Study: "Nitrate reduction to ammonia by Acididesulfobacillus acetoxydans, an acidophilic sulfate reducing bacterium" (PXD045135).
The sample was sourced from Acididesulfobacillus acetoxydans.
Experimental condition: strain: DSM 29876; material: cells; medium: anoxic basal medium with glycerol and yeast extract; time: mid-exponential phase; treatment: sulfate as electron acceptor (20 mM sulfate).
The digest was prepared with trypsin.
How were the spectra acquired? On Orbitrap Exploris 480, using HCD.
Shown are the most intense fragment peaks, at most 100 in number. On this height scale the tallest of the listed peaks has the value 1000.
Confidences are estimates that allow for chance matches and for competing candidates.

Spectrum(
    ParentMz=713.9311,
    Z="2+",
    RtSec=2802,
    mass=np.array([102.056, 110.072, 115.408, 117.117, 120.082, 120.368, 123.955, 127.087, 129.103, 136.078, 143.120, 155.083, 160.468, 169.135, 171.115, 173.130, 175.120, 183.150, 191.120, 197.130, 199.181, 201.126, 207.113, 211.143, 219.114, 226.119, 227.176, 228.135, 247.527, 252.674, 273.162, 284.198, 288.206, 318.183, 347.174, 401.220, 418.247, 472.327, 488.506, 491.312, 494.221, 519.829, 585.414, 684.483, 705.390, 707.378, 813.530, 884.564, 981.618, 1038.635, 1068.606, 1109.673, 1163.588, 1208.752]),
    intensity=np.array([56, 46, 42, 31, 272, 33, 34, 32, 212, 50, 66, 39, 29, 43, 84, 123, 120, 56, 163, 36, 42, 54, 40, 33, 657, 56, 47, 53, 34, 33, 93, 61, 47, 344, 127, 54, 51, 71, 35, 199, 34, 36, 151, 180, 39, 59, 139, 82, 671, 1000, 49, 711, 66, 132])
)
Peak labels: immonium E 102.056, immonium F 120.082, int. GP-CO 127.087, int. AV-CO 143.120, int. GP 155.083, int. AV 171.115, y1 175.120, a2 191.120, int. LL-CO 199.181, b2 219.114, int. AGP 226.119, int. LL 227.176, int. VAG 228.135, int. VLA 284.198, y2 288.206, b3 318.183, y4 472.327, y9 2+ 491.312, y10 2+ 519.829, y5 585.414, y6 684.483, y7 813.530, y8 884.564, y9 981.618, y10 1038.635, y11 1109.673, y12 1208.752
Candidates: {"FAVAGPAEVLALLR": "99%"}
Error: +9.3 ppm; Share of listed intensity explained: 78%; Cleavages seen: 11 of 13; Measured neutral mass: 1425.848 Da; Residues whose order the peaks leave open: F1-A2, A11-L12